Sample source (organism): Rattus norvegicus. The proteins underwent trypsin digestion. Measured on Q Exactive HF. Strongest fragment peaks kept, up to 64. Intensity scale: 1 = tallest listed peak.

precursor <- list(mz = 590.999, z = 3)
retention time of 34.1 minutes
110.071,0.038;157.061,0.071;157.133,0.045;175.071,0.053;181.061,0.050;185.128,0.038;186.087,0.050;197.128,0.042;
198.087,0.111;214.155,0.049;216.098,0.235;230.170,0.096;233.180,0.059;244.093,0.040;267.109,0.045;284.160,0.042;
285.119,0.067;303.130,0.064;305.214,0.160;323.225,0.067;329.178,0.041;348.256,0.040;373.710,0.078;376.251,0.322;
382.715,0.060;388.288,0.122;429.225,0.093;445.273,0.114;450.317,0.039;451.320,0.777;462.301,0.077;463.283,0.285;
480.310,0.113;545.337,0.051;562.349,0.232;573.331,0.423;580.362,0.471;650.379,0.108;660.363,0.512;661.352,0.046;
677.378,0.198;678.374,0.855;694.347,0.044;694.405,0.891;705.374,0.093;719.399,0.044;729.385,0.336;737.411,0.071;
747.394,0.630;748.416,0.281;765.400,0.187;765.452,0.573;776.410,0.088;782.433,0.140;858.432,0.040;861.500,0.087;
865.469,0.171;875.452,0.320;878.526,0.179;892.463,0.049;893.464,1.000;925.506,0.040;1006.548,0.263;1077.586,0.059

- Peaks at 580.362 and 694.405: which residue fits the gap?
  The observed gap, 114.043, agrees with the residue mass of asparagine (N), 114.043.

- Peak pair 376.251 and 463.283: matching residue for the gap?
  gap=87.032; residue=serine (S); residue mass=87.032

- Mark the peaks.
  m/z 451.320: y1
m/z 580.362: y2
m/z 694.405: y3
m/z 878.526: y5
m/z 376.251: b1
m/z 463.283: b2
m/z 678.374: b4
m/z 765.400: b5
m/z 893.464: b6
m/z 1006.548: b7
m/z 1077.586: b8
m/z 562.349: y2-H2O
m/z 677.378: y3-NH3
m/z 748.416: y4-NH3
m/z 861.500: y5-NH3
m/z 445.273: b2-H2O
m/z 573.331: b3-H2O
m/z 660.363: b4-H2O
m/z 661.352: b4-NH3
m/z 747.394: b5-H2O
m/z 875.452: b6-H2O
m/z 348.256: a1
m/z 650.379: a4
m/z 737.411: a5
m/z 865.469: a6
m/z 157.061: SS-H2O internal
m/z 157.133: LA-CO internal
m/z 175.071: SS internal
m/z 185.128: LA internal
m/z 186.087: AN internal
m/z 198.087: SQ-H2O internal
m/z 216.098: SQ internal
m/z 244.093: NE internal
m/z 285.119: SQS-H2O internal
m/z 303.130: SQS internal
m/z 305.214: intact tag

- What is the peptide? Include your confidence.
  #1 [TMTpro]-ASQSSQLANEK[TMTpro] - 0.99

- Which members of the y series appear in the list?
  y1, y2, y3 and y5.

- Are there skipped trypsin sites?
  No, none.

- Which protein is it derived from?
  Rho-associated protein kinase 1 (Rock1, Q63644), residues 529 to 539.

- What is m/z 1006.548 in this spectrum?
  m/z 1006.548 is b7: the first 7 residues (ASQSSQL), charge 1+.